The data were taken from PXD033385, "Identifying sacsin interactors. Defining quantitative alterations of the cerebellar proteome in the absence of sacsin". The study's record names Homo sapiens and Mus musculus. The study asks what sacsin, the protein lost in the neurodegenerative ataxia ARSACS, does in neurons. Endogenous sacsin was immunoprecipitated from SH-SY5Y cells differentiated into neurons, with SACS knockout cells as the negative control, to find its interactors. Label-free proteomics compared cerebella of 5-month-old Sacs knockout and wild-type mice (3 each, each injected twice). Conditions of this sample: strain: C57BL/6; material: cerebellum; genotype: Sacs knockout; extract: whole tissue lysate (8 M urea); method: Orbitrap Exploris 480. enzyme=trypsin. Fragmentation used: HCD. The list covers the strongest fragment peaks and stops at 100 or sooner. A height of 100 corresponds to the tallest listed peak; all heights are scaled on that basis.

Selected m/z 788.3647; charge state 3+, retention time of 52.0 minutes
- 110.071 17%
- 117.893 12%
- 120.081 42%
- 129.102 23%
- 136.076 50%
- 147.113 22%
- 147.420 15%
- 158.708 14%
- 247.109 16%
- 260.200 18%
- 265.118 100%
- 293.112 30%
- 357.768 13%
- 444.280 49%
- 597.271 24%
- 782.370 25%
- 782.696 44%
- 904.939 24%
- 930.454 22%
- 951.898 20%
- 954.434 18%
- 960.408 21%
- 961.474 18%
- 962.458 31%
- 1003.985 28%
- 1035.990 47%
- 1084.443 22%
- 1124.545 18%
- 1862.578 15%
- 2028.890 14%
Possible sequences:
1) EYFDYVREHYGNAM[Oxidation]QPSIK	probable, 90%
Theoretical neutral mass: 2362.0688 Da | Precursor error: +1.5 ppm | Intensity explained: 80% | Bond coverage: 8 of 18 | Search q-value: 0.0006 | Protein match: Phytanoyl-CoA hydroxylase-interacting protein-like (Phyhipl, Q8BGT8) | Protein positions: 192-210 | Species: Mus musculus | Stretches of unproven order: E1-Y2, Y5-H9, G11-Q15, P16-S17
Peak labels:
| m/z | ion |
|---|---|
| 147.113 | y1 |
| 260.200 | y2 |
| 444.280 | y4 |
| 961.474 | y9 |
| 1124.545 | y10 |
| 904.939 | y15^2 |
| 962.458 | y16^2 |
| 1035.990 | y17^2 |
| 293.112 | b2 |
| 960.408 | b15^2 |
| 129.102 | y1-18 |
| 930.454 | y16-64^2 |
| 1003.985 | y17-64^2 |
| 951.898 | b15-17^2 |
| 265.118 | a2 |
| 782.370 | precursor-18^3 |
| 782.696 | precursor-17^3 |
| 110.071 | immonium H |
| 120.081 | immonium F |
| 136.076 | immonium Y |